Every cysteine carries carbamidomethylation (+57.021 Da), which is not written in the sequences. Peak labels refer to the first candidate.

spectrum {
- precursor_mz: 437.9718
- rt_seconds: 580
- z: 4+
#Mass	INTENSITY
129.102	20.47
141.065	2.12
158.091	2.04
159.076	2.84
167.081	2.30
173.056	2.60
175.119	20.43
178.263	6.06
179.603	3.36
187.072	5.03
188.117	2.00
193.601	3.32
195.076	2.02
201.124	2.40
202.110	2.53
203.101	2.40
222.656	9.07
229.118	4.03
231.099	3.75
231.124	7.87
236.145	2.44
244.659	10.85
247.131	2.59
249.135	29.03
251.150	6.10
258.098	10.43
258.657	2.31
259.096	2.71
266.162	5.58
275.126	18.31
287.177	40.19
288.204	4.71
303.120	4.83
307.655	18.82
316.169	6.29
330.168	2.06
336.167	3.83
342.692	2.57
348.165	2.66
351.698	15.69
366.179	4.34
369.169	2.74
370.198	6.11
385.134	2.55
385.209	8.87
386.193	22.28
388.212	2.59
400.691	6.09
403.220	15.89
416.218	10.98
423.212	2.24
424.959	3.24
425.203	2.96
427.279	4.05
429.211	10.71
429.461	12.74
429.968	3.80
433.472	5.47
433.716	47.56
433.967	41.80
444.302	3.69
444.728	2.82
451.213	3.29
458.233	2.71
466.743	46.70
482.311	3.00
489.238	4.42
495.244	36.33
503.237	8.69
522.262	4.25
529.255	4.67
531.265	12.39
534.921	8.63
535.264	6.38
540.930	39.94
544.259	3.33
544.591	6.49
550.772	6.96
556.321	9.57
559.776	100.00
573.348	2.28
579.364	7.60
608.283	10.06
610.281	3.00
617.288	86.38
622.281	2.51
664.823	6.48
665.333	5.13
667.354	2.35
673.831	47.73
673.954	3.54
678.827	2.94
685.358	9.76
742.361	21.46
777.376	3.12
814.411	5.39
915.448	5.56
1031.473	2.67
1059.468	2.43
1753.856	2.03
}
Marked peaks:
559.776 → y(9)++
617.288 → y(10)++
673.831 → y(11)++
433.716 → prec-NH3++++
466.743 → y(7)++
433.967 → prec-NH3++++ isotope
287.177 → y(4)++
540.930 → y(13)+++
495.244 → y(12)+++
249.135 → b(2)-NH3
386.193 → b(3)-NH3
742.361 → y(12)++
175.119 → y(1)
307.655 → b(5)-NH3++
275.126 → internal HH
403.220 → b(3)
351.698 → y(5)++
531.265 → y(8)++
416.218 → y(6)++
608.283 → y(10)-H2O++
685.358 → y(5)-NH3
556.321 → y(4)-NH3
222.656 → y(3)++
385.209 → b(3)-H2O
503.237 → internal HHLD
550.772 → y(9)-H2O++
664.823 → y(11)-H2O++
316.169 → b(5)++
251.150 → internal HL
400.691 → b(7)-NH3++
266.162 → b(2)
915.448 → y(7)-NH3
433.472 → prec-H2O++++
814.411 → y(6)-NH3
187.072 → internal GE
288.204 → y(2)
366.179 → internal HLD
522.262 → y(8)-H2O++
427.279 → y(3)-NH3
229.118 → internal LD
336.167 → b(6)-NH3++
231.099 → internal ET
444.302 → y(3)
193.601 → b(3)-NH3++
451.213 → b(8)-NH3++
159.076 → internal GE-CO
458.233 → y(7)-NH3++
173.056 → internal DG
388.212 → internal HHL
247.131 → internal HH-CO
342.692 → y(5)-H2O++
201.124 → internal LD-CO
203.101 → internal ET-CO
258.657 → b(4)++
573.348 → y(4)
158.091 → y(1)-NH3
Leading candidate: KHHLDGETEEERIR
Confidence: 0.99
Chemical formula: C72H117N25O26
Monoisotopic mass: 1747.8602 Da
Backbone bonds with an ion: 13 of 13
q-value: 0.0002
Protein match: Glutathione S-transferase Mu 1 (Gstm1, P10649)
Position in protein: 83-96
Neutral mass: 1747.858 Da

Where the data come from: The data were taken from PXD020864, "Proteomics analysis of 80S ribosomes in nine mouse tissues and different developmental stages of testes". Derived from Mus musculus. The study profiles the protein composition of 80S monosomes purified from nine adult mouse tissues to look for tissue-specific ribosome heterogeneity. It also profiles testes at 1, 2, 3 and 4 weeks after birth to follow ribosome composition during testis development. Sample details: material: brain; time: adult; extract: 80S ribosome (monosome) proteins. Digestion enzyme: trypsin. Peptides were fragmented with HCD and the spectra were recorded on Orbitrap Fusion Lumos.